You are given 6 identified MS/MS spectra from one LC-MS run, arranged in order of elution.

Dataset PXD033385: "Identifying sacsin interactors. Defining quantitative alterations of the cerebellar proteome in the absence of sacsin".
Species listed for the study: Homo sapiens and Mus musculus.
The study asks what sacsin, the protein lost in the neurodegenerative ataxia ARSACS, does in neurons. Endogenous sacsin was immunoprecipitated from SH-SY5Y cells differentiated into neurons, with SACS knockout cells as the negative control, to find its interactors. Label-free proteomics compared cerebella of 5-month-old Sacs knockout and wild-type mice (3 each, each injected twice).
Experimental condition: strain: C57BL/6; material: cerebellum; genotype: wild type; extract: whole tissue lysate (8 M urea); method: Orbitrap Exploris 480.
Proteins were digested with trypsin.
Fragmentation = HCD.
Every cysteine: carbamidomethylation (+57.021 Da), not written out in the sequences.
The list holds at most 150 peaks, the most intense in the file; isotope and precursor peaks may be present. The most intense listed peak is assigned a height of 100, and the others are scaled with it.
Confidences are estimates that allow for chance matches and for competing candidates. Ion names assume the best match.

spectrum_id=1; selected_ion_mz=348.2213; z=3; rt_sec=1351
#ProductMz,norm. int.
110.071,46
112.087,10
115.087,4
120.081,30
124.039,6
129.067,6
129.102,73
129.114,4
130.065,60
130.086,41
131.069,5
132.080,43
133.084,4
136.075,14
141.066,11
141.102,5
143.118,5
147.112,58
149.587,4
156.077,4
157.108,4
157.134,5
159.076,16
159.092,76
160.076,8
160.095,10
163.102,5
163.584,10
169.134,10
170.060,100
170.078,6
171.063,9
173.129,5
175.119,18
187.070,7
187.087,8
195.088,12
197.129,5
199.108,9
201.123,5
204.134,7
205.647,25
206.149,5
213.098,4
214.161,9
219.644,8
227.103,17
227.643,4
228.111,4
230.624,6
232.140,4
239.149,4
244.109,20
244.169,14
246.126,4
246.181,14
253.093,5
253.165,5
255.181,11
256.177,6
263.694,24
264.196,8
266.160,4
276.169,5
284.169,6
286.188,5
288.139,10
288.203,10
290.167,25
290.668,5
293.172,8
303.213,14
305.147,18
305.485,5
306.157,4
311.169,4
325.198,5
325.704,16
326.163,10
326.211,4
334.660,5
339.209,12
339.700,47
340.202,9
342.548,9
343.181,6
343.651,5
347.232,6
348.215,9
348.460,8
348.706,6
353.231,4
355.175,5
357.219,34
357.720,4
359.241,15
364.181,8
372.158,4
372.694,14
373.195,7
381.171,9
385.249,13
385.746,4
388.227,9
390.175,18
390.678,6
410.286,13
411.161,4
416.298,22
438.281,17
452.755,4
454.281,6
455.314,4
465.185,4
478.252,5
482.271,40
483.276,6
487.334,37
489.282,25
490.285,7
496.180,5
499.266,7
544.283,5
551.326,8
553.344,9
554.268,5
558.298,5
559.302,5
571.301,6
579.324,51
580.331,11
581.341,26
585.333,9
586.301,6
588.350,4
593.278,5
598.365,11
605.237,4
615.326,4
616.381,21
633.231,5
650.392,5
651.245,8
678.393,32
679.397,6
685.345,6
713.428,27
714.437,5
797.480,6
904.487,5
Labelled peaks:
y1 +K 147.112
y2 +V 246.181
y4 +GW 489.282
y5 +V 588.350
b4 455.314
b7 +VGW 797.480
y1-H2O 129.102
y1-NH3 130.086
b3-NH3 325.198
b3-NH3++ 163.102
b4-NH3 438.281
b4-NH3++ 219.644
prec-NH3+++ 342.548
imm(R-NH3) 112.087
imm(R) 129.114
imm(W) 159.092
imm(W) M+1 160.095
y4 M+1 490.285
First choice: KRGLVGWVK, probable, 90%
Chemical formula: C49H83N15O10
Monoisotopic mass: 1041.6447 Da
Organism: Mus musculus
Neutral mass: 1041.642 Da

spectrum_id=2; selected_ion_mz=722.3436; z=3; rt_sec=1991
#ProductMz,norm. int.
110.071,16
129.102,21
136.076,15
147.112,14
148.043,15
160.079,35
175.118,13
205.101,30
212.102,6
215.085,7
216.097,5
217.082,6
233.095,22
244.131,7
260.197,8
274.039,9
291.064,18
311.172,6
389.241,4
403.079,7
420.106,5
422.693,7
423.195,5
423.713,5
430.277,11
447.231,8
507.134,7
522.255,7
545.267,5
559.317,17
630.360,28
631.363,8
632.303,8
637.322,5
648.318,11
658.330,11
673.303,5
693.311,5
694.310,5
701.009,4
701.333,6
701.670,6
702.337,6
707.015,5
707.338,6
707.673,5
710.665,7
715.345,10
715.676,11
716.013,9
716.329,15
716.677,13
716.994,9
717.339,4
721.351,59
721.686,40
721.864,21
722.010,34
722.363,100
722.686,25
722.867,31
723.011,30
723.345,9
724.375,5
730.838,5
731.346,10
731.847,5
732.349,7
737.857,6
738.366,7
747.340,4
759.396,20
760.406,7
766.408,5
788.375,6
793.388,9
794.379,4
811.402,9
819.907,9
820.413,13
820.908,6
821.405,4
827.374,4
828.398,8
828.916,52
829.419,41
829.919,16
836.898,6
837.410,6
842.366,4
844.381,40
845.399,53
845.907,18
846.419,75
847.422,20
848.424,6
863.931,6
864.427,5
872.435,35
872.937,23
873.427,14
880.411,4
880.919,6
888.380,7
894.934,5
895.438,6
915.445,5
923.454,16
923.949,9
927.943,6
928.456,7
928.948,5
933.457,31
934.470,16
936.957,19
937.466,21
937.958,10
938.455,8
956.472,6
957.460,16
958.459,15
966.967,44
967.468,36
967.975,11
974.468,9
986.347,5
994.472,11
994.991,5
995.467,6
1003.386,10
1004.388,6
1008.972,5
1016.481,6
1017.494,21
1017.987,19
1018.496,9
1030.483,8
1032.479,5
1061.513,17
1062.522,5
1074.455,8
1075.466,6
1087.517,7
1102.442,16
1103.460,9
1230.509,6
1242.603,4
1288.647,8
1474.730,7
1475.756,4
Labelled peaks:
y1 +K 147.112
y2 +L 260.197
y3 +E 389.241
y6 +GSD 648.318
y8 +PT 846.419
y8++ 423.713
y9 +Q 974.468
y11 +WK 1288.647
y13 +GE 1474.730
y13++ 737.857
y15++ +SQ 845.399
y16++ +V 894.934
y17++ +G 923.454
y18++ +S 966.967
y19++ +T 1017.494
b2 +MT 233.095
y1-H2O 129.102
y7-H2O 731.346
y8-H2O 828.398
y9-H2O 956.472
y9-NH3 957.460
y14-NH3++ 793.388
y15-NH3++ 836.898
y19-NH3++ 1008.972
b2-H2O 215.085
b7-H2O 673.303
a2 205.101
prec-H2O+++ 716.329
prec-NH3+++ 716.677
internal-SGV 244.131
y7-H2O M+1 732.349
y13++ M+1 738.366
y15++ M+1 845.907
y8 M+1 847.422
y8 M+2 848.424
y16++ M+1 895.438
y17++ M+1 923.949
y9-NH3 M+1 958.459
y18++ M+1 967.468
y18++ M+2 967.975
First choice: MTSGVSQGEWKQPTGSDELK, secure, 99%
Chemical formula: C91H145N25O34S
Monoisotopic mass: 2164.0106 Da
Neutral mass: 2164.009 Da

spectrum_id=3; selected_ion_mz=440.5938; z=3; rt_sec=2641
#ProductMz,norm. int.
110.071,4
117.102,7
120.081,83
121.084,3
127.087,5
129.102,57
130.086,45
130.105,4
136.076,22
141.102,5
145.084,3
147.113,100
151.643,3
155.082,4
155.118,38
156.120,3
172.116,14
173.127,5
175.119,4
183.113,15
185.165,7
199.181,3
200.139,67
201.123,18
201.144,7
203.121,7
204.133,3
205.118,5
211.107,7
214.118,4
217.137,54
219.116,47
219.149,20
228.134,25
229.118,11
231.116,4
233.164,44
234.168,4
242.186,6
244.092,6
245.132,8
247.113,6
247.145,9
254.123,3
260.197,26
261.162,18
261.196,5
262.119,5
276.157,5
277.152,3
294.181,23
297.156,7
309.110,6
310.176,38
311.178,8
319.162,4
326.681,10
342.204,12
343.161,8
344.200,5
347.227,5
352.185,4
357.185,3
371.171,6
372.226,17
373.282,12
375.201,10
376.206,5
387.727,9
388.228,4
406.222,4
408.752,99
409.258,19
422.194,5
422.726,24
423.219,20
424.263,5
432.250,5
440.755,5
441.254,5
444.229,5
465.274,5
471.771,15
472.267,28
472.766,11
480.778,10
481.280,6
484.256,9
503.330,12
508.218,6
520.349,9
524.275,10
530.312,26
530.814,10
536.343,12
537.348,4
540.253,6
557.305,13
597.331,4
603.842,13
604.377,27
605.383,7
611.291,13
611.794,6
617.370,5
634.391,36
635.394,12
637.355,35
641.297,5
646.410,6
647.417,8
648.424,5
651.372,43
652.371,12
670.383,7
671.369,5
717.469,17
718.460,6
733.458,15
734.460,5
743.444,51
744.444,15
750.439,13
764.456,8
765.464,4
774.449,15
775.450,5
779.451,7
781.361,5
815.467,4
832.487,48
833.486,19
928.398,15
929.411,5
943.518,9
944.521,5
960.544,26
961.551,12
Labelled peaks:
y1 +K 147.113
y4 +TRV 503.330
y5 +T 604.377
y6 +L 717.469
y7 +D 832.487
y8 +Q 960.544
y8++ 480.778
y9++ +V 530.312
y10++ +F 603.842
b2 +LF 261.162
y1-H2O 129.102
y1-NH3 130.086
y5-NH3++ 294.181
y7-NH3 815.467
y8-NH3 943.518
y8-H2O++ 471.771
y8-NH3++ 472.267
a2 233.164
internal-VQD 343.161
internal-FVQ 375.201
imm(F) 120.081
imm(F) M+1 121.084
y1-H2O M+1 130.105
a2 M+1 234.168
internal-FVQ M+1 376.206
y8-NH3++ M+1 472.766
y8++ M+1 481.280
y9++ M+1 530.814
y5 M+1 605.383
y7 M+1 833.486
y8-NH3 M+1 944.521
y8 M+1 961.551
First choice: LFVQDLTTRVK, secure, 99%
Chemical formula: C60H102N16O17
Monoisotopic mass: 1318.7609 Da
Neutral mass: 1318.760 Da
Probable co-eluting peptide: M[+15.9949]VNFLLK, charge 2, m/z 440.75; its peaks: b2 247.113, y2 260.197, y3 373.282, b4 508.218, y4 520.349, y5 634.391, y6 733.458

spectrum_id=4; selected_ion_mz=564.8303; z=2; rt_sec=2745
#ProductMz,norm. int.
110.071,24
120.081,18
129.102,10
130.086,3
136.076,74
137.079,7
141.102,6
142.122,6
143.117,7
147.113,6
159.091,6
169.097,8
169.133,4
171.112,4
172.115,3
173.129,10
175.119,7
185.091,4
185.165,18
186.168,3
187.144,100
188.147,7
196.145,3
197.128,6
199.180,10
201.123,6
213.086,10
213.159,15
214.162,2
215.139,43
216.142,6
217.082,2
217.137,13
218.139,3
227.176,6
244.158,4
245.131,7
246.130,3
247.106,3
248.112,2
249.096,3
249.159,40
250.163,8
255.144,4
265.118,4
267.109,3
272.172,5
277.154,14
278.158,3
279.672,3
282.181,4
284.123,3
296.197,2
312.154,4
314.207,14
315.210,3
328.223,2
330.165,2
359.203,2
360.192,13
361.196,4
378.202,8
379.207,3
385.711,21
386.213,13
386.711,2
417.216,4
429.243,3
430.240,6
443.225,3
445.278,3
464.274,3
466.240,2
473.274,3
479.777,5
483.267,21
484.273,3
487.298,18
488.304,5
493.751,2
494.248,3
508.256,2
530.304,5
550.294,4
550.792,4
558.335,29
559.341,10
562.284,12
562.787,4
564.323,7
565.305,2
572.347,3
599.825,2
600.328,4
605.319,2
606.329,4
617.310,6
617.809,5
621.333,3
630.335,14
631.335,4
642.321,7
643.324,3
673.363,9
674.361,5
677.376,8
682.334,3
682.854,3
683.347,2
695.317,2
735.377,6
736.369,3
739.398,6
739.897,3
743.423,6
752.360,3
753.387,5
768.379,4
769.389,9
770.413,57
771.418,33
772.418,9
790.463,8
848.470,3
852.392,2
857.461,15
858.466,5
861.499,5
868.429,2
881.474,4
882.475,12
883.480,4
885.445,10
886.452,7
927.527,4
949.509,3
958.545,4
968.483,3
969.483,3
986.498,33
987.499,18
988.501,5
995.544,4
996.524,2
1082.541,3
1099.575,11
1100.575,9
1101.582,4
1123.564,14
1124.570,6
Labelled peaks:
y1 +R 175.119
y3 +NA 360.192
y4 +G 417.216
y5 +I 530.304
y6 +F 677.376
y7 +L 790.463
y8 +A 861.499
y9 +P 958.545
y9++ 479.777
b2 +VA 171.112
a2 143.117
imm(F) 120.081
y3 M+1 361.196
First choice: VAPALFIGNAR, probable, 90%
Chemical formula: C52H85N15O13
Monoisotopic mass: 1127.6451 Da
Organism: Mus musculus
Neutral mass: 1127.646 Da
Probable co-eluting peptide: LYTLVLTDPDAPSRK, charge 3, m/z 563.64; its peaks: y1 147.113, b2 277.154, b3 378.202, y4 487.298, y5 558.335, y6 673.363, y7 770.413, y8 885.445, y10 1099.575

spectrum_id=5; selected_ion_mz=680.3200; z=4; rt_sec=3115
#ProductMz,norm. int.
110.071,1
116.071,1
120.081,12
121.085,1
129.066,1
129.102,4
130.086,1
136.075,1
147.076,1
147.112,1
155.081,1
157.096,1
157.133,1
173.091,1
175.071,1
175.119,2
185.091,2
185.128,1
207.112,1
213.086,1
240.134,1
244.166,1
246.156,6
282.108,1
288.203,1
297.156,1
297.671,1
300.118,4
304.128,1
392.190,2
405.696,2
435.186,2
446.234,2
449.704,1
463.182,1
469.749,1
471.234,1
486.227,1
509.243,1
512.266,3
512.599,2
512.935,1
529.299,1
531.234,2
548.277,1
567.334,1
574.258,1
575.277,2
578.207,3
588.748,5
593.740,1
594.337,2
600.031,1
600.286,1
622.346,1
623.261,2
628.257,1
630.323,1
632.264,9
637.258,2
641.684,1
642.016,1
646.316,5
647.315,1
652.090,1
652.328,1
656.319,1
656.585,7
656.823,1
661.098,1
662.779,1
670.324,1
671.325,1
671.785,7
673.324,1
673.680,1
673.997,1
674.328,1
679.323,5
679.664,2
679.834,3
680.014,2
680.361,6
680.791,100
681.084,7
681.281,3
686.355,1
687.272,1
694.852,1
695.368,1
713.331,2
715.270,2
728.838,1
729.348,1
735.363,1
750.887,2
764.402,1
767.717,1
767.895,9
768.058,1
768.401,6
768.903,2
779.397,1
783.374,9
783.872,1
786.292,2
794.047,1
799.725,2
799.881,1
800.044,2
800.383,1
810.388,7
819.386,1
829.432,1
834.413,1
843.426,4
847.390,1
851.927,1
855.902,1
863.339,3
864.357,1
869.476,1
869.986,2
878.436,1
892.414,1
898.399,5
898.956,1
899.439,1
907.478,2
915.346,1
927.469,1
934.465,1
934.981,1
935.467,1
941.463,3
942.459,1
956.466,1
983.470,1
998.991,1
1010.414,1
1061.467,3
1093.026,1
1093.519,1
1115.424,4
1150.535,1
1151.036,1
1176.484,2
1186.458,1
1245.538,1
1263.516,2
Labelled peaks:
y1 +K 147.112
y7 941.463
y7++ 471.234
y12++ 767.895
y12+++ 512.266
y14++ +FD 898.956
y15++ +A 934.465
y16++ +E 998.991
y18++ +ST 1093.026
y19++ +D 1150.535
y20+++ +P 799.725
b2 +SS 175.071
b14++ 783.374
y1-H2O 129.102
y1-NH3 130.086
b3-H2O 304.128
b12-H2O 1263.516
a2 147.076
internal-PDS-H2O 282.108
internal-PDS 300.118
internal-EAFD 463.182
internal-PRKPD 594.337
imm(F) 120.081
imm(Y) 136.075
imm(F) M+1 121.085
y12+++ M+1 512.599
y12+++ M+2 512.935
y12++ M+1 768.401
y12++ M+2 768.903
b14++ M+1 783.872
y7 M+1 942.459
y18++ M+1 1093.519
y19++ M+1 1151.036
First choice: SSFPDSTEAFDPRKPDPYELYEK, secure, 99%
Chemical formula: C123H176N28O42
Monoisotopic mass: 2717.2497 Da
Neutral mass: 2717.251 Da

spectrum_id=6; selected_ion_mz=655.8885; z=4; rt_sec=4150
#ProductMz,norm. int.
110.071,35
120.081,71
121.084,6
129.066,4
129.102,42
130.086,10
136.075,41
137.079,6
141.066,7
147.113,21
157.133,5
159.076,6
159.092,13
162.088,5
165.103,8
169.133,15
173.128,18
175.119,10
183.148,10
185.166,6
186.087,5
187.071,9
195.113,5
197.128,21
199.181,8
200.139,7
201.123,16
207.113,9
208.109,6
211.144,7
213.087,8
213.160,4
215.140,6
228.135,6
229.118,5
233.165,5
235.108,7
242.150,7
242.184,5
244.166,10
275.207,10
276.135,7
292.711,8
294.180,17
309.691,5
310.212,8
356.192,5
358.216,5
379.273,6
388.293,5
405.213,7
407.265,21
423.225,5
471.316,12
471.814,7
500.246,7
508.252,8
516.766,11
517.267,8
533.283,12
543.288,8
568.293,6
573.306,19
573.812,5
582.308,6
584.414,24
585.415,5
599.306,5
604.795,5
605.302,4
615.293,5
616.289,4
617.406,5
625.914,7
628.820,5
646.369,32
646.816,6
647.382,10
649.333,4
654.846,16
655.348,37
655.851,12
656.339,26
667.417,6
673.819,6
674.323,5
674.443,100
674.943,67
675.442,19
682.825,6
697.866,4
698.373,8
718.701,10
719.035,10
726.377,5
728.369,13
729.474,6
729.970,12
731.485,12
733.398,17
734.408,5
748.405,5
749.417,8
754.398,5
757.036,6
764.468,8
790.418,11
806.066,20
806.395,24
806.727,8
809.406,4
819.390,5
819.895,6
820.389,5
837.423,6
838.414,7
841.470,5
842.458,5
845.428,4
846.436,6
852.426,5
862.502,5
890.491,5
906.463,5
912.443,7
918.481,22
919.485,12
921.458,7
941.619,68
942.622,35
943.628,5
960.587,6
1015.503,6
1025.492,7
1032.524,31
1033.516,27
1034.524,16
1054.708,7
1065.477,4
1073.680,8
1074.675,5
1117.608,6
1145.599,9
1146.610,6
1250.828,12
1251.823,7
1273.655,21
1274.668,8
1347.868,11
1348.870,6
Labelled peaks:
y1 +K 147.113
y2 +K 275.207
y3 +I 388.293
y5 +PV 584.414
y5++ 292.711
y6 +F 731.485
y8 +PL 941.619
y8++ 471.316
y9 +I 1054.708
y11 +PV 1250.828
y11++ 625.914
y12 +P 1347.868
y12++ 674.443
b4 533.283
b5 +L 646.369
b6 +S 733.398
b7 +G 790.418
b8 +Q 918.481
b9 +N 1032.524
b9++ 516.766
b10 +L 1145.599
b10++ 573.306
b11 +Q 1273.655
y1-H2O 129.102
y1-NH3 130.086
y11-NH3++ 617.406
y13-NH3++ 729.970
b9-NH3 1015.503
b9-NH3++ 508.252
b11-NH3++ 628.820
a8 890.491
a10 1117.608
internal-PV-CO 169.133
internal-LS-CO 173.128
internal-IP-CO 183.148
internal-VL-CO 185.166
internal-GQ 186.087
internal-PP 195.113
internal-PV 197.128
internal-NL-CO 200.139
internal-LS 201.123
internal-IP 211.144
internal-VL 213.160
internal-NL 228.135
internal-LQ 242.150
internal-IK 242.184
internal-PPV 294.180
internal-PVI 310.212
internal-QNL 356.192
internal-PPVI 407.265
internal-PVIPLF 667.417
imm(F) 120.081
imm(Y) 136.075
imm(F) M+1 121.084
imm(Y) M+1 137.079
y8++ M+1 471.814
b9++ M+1 517.267
b10++ M+1 573.812
y5 M+1 585.415
y12++ M+1 674.943
y12++ M+2 675.442
b6 M+1 734.408
b8 M+1 919.485
y8 M+1 942.622
y8 M+2 943.628
b10 M+1 1146.610
y11 M+1 1251.823
b11 M+1 1274.668
y12 M+1 1348.870
First choice: YRNVLSGQNLQPPVIPLFPVIKK, secure, 99%
Chemical formula: C124H202N32O30
Monoisotopic mass: 2619.5265 Da
Organism: Mus musculus
Neutral mass: 2619.525 Da